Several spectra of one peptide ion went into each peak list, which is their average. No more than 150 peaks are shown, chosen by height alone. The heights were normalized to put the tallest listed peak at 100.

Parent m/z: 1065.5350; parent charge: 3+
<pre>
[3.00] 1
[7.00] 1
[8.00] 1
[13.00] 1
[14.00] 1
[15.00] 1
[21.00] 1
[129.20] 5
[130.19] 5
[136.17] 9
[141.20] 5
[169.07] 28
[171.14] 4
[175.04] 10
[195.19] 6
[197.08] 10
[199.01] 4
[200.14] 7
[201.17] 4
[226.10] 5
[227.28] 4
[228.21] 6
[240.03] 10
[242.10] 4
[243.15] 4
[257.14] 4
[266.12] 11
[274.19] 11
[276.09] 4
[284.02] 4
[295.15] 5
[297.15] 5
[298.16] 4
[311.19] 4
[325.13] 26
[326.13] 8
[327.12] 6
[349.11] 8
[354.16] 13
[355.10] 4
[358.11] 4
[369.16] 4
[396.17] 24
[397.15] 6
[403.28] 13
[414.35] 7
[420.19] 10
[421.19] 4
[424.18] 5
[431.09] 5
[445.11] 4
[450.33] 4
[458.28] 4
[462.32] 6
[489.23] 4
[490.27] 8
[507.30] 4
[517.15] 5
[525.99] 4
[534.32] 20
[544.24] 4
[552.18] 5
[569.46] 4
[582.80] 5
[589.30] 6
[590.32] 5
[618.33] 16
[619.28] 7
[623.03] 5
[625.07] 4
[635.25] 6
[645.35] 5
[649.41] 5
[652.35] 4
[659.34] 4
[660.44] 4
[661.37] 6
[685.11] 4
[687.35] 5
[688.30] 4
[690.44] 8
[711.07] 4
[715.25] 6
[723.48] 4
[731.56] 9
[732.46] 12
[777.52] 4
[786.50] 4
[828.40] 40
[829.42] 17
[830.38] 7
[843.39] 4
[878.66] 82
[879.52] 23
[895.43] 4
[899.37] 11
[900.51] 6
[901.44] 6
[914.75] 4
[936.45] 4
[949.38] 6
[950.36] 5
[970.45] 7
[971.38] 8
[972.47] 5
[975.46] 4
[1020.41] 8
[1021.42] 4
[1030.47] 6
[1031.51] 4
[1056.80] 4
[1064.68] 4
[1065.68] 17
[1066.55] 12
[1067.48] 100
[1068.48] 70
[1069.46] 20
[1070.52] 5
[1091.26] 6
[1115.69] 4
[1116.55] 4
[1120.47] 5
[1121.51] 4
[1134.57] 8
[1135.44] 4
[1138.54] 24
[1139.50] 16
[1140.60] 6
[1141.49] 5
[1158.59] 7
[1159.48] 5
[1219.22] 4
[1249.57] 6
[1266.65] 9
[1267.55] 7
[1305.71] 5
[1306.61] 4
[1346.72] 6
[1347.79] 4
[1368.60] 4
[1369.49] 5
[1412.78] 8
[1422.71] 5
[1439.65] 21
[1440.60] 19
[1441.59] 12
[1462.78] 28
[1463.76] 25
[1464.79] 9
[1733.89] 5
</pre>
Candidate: YGQAPTPQQYYAAPPVPVQAPAAPAAADEVR - 99%
Molecular formula: C145H216N38O44
Explained intensity: 36%
Bond coverage: 21 of 30
Interpreted peaks: 175.04 -> y(1), 274.19 -> y(2), 403.28 -> y(3), 589.30 -> y(5), 295.15 -> y(5)²⁺, 828.40 -> y(8), 899.37 -> y(9), 970.45 -> y(10), 534.32 -> y(11)²⁺, 1138.54 -> y(12), 1266.65 -> y(13), 1462.78 -> y(15), 878.66 -> y(18)²⁺, 349.11 -> b(3), 420.19 -> b(4), 517.15 -> b(5), 618.33 -> b(6), 715.25 -> b(7), 843.39 -> b(8), 971.38 -> b(9), 1134.57 -> b(10), 1368.60 -> b(12), 1439.65 -> b(13), 257.14 -> y(2)-NH3, 1249.57 -> y(13)-NH3, 1116.55 -> b(10)-H2O, 619.28 -> b(6) M+1, 829.42 -> y(8) M+1, 900.51 -> y(9) M+1, 972.47 -> b(9) M+1, 1135.44 -> b(10) M+1, 1139.50 -> y(12) M+1, 1267.55 -> y(13) M+1, 1440.60 -> b(13) M+1, 1463.76 -> y(15) M+1

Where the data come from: Sample organism: Zea mays. Fragmentation: HCD. Fragment masses are of low resolution, good to about 0.5 m/z.